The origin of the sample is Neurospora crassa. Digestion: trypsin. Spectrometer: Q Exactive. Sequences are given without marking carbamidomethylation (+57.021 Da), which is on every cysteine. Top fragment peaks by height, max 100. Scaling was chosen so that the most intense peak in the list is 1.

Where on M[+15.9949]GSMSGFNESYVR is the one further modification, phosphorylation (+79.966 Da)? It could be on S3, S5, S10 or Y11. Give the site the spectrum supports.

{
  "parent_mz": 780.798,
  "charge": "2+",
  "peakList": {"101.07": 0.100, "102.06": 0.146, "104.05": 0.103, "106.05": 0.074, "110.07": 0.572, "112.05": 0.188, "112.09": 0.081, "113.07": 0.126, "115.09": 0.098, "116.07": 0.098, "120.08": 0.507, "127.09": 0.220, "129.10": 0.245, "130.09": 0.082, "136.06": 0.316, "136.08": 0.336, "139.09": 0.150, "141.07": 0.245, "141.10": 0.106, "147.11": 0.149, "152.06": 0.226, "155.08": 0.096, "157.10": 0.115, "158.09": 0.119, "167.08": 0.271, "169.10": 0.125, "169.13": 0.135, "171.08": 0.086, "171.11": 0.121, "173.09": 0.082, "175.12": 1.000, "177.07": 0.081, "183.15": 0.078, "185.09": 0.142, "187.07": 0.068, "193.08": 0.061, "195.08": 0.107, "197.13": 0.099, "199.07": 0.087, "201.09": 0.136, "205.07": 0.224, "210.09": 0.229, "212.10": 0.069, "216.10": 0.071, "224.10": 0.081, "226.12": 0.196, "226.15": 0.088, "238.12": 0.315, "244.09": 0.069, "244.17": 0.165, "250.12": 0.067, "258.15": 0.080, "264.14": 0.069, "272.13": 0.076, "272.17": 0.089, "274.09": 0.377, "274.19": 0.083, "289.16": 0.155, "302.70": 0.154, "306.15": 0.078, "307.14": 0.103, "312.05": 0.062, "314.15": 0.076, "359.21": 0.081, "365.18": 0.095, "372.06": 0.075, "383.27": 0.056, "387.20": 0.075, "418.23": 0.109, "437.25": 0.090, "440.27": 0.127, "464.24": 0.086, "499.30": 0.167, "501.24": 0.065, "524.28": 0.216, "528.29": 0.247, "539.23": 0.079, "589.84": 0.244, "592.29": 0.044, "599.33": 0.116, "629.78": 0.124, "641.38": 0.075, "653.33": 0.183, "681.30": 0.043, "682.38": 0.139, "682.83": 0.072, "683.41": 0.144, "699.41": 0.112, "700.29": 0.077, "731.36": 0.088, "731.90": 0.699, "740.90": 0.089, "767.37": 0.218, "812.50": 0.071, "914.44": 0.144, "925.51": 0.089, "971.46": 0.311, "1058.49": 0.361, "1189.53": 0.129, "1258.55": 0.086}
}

Localized to S3: M[+15.9949]GS[+79.9663]MSGFNESYVR. A modification at S3 accounts for b3 at 372.06, y9 at 1058.49 and y10 at 1189.53, whereas one at S5 does not. The observation of y6 at 767.37, y8 at 971.46 and y9 at 1058.49 is consistent with S3 and inconsistent with S10. ion(s): y6 at 767.37, y8 at 971.46 and y9 at 1058.49 | fits: S3 | does not fit: Y11.

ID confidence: secure, 99%
Ion assignments: 102.06 (immonium E), 104.05 (immonium M), 112.09 (immonium R-NH3), 120.08 (immonium F), 136.08 (immonium Y), 141.07 (b2-CH4SO), 158.09 (y1-NH3), 175.12 (y1), 177.07 (a2), 205.07 (b2), 274.09 (b3-H3PO4), 274.19 (y2), 372.06 (b3), 437.25 (y3), 524.28 (y4), 629.78 (y11-H3PO4(2+)), 653.33 (y5), 767.37 (y6), 914.44 (y7), 971.46 (y8), 1058.49 (y9), 1189.53 (y10), 1258.55 (y11-H3PO4)